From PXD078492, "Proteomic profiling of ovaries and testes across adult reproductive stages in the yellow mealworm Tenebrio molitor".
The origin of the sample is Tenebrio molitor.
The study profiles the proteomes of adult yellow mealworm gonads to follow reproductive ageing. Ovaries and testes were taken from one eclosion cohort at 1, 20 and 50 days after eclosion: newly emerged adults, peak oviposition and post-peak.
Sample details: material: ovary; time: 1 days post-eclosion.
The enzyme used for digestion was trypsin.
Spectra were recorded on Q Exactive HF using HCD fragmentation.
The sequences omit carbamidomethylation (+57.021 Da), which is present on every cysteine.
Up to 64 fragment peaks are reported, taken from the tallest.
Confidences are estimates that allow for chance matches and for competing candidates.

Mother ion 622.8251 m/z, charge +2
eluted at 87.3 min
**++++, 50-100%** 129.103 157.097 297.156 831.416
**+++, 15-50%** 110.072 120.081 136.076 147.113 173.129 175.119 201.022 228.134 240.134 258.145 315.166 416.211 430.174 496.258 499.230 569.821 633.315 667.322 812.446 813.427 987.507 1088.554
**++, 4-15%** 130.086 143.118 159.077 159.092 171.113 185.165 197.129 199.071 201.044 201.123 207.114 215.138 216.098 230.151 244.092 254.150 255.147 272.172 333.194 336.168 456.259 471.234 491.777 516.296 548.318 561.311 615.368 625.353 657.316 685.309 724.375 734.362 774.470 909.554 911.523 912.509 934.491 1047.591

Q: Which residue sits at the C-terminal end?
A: Lysine, written K.

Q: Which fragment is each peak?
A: 831.416 (y6), 129.103 (a1), 297.156 (b3-H2O), 157.097 (b1), 136.076 (immonium Y), 315.166 (b3), 499.230 (internal PTHY), 147.113 (y1), 240.134 (b2-H2O), 110.072 (immonium H), 416.211 (y6++), 633.315 (y4), 496.258 (y3), 258.145 (b2), 987.507 (y8), 1088.554 (y9), 333.194 (y2), 254.150 (internal GVP), 685.309 (internal PTHYW), 130.086 (y1-NH3), 159.092 (immonium W), 336.168 (internal PTH), 197.129 (internal VP), 230.151 (a2), 159.077 (internal TG), 734.362 (y5)

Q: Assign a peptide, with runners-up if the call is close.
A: {"(+43.01)-LTGVPTHYWK": "fairly confident"}